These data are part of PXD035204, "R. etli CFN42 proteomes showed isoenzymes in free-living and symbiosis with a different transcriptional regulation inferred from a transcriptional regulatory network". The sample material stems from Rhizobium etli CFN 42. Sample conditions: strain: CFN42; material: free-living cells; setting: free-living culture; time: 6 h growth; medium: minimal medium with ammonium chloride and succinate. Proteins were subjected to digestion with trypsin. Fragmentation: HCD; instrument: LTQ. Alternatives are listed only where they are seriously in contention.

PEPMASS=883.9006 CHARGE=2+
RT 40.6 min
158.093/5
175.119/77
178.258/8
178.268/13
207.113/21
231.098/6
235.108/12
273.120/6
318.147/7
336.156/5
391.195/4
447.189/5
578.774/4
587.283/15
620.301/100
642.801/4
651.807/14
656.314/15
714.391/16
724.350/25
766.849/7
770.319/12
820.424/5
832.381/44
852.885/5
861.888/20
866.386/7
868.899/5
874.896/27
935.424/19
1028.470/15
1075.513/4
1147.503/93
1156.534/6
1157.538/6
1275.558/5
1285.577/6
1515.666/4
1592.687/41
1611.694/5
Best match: SFTEEQGRPDGATTDR (high, 99%)
Modified residues: none; Calculated monoisotopic mass: 1765.7867 Da; Mass error: -0.0 ppm; Bond coverage: 9 of 15; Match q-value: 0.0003; Protein match: Probable calcium-binding protein, regucalcin (RHE_PF00237, Q2JZ59); Protein positions: 195-210; Taxon: Rhizobium etli; Residues whose order the peaks leave open: S1-F2, Q6-R8, P9-D10, G11-A12, T14-D15
Assignments:
y1-NH3	158.093
y1	175.119
a2	207.113
int. TE	231.098
b2	235.108
y2-NH3	273.120
b3-H2O	318.147
b3	336.156
y3	391.195
b4-H2O	447.189
y11-NH3++	578.774
y11++	587.283
y6	620.301
y12-H2O++	642.801
y12++	651.807
y14++	766.849
y8	832.381
precursor-H2O++	874.896
b8	935.424
y10-NH3	1028.470
b10	1147.503
y11-NH3	1156.534
y11-NH3 13C	1157.538
b12	1275.558
y12-NH3	1285.577
y14-NH3	1515.666
b15	1592.687